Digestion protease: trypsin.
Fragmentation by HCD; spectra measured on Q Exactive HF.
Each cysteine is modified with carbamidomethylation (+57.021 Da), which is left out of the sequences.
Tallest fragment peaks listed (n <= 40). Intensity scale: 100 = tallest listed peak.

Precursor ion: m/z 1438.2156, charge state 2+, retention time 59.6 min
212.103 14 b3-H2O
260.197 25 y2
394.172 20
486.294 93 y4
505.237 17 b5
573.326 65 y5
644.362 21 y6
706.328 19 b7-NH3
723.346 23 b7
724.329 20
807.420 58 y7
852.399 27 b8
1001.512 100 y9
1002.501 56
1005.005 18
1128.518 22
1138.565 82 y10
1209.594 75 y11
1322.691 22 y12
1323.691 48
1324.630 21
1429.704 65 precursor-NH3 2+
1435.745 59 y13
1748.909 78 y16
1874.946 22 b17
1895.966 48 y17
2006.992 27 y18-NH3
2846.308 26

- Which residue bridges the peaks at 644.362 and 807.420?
  The gap comes to 163.058. The residue that fits is tyrosine (Y), residue mass 163.063.

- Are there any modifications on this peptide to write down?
  Negative.

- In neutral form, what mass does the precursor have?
  2874.417 Da [(m/z − 1.00728) × 2].

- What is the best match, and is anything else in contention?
  1. AGTFQAFEQFGQQLLAHGHYASPEIK, 99%

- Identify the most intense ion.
  m/z 1001.512 is labelled y9, which refers to the last 9 residues (GHYASPEIK), charge 1+.

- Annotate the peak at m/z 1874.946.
  m/z 1874.946, ion b17, the first 17 residues (AGTFQAFEQFGQQLLAH), charge 1+.

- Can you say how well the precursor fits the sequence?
  The calculated m/z comes out at 1438.2117, for an error of +2.7 ppm.

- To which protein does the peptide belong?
  Spectrin alpha chain, non-erythrocytic 1 (SPTAN1, Q13813), residues 1392 to 1417.